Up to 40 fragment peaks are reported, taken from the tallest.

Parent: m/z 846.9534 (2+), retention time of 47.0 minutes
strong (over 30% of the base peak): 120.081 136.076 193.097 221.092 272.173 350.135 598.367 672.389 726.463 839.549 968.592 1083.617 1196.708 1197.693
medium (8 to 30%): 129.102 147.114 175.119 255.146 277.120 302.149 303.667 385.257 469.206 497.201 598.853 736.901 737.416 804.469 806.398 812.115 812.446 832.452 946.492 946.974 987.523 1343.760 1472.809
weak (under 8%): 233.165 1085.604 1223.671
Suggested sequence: GYEFLDEIKGGVIPR [0.99]
Mods: none
Elemental formula: C78H121N19O23
Theoretical neutral mass: 1691.8883 Da
Error: +2.3 ppm
Precursor neutral mass: 1691.892 Da
Order not shown by the fragments: G1-Y2, G10-V12
Fragment matches: {"120.081": "immonium F", "136.076": "immonium Y", "175.119": "y(1)", "193.097": "a(2)", "221.092": "b(2)", "255.146": "y(2)-NH3", "272.173": "y(2)", "277.120": "int EF", "350.135": "b(3)", "385.257": "y(3)", "469.206": "a(4)", "497.201": "b(4)", "598.367": "y(6)", "598.853": "y(11)^2", "672.389": "y(12)^2", "726.463": "y(7)", "736.901": "y(13)^2", "839.549": "y(8)", "968.592": "y(9)", "1083.617": "y(10)", "1196.708": "y(11)", "1343.760": "y(12)", "1472.809": "y(13)"}

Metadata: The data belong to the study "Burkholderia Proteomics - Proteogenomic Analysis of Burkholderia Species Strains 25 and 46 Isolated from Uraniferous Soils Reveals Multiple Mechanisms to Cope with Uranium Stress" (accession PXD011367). Organism: Burkholderia sp. H5.7(2011). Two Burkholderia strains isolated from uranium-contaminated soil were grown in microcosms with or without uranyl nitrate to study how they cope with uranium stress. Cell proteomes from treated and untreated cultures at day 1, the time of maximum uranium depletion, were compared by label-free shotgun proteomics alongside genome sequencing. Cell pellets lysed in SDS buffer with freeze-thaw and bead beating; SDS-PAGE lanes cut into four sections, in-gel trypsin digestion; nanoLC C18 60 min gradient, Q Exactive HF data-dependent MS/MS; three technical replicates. Sample conditions: strain: SRS-46; genome: SAMN08567954; material: cells; treatment: uranyl nitrate; dose: 1000 µM uranium; time: 1 day; medium: 4 M medium with 0.04% yeast extract. The sample was digested using trypsin.